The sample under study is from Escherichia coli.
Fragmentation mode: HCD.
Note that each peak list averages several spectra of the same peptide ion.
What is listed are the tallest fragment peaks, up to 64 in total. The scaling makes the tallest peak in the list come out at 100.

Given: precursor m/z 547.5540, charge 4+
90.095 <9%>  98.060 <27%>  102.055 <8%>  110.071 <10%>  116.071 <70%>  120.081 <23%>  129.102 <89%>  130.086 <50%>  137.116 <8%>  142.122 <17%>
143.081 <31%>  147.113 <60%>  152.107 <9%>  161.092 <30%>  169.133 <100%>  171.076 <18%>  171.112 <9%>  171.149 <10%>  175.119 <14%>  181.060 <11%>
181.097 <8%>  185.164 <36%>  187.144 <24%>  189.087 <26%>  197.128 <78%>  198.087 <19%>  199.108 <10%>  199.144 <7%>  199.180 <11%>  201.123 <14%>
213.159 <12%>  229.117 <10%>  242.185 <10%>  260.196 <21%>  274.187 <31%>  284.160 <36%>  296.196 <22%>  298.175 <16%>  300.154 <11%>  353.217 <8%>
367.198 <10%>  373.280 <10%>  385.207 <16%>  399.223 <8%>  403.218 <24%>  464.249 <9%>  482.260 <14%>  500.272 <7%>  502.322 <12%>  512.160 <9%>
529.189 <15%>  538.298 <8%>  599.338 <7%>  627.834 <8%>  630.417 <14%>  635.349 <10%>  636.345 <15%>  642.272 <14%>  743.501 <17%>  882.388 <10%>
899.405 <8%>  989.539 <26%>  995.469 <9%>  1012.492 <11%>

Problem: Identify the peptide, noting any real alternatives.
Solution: STLTPVVISNM[Carbamidomethyl]DEIKELIK, probability 85%; else STLTPVVISNMDE[Carbamidomethyl]IKELIK, probability 5%; else STLTPVVISNMD[Carbamidomethyl]EIKELIK, probability 5%

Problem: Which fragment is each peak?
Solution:
* 102.055 = Imm-E
* 129.102 = y1-H2O
* 130.086 = y1-NH3
* 147.113 = y1
* 161.092 = a2
* 171.076 = b2-H2O
* 187.144 = y3^2
* 189.087 = b2
* 242.185 = y2-H2O
* 260.196 = y2
* 284.160 = b3-H2O
* 296.196 = PVV internal
* 298.175 = TPV internal
* 373.280 = y3
* 385.207 = b4-H2O
* 403.218 = b4
* 482.260 = b5-H2O
* 500.272 = b5
* 502.322 = y4
* 599.338 = b6
* 630.417 = y5
* 743.501 = y6

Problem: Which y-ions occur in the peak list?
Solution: y1, y2, y3, y4, y5 and y6.

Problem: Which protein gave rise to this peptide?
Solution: PTS system glucose-specific EIIA component (crr, P69783), residues 134 to 152.

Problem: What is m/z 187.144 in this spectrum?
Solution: m/z 187.144 is due to y3^2, that is, the last 3 residues (LIK), charge 2+.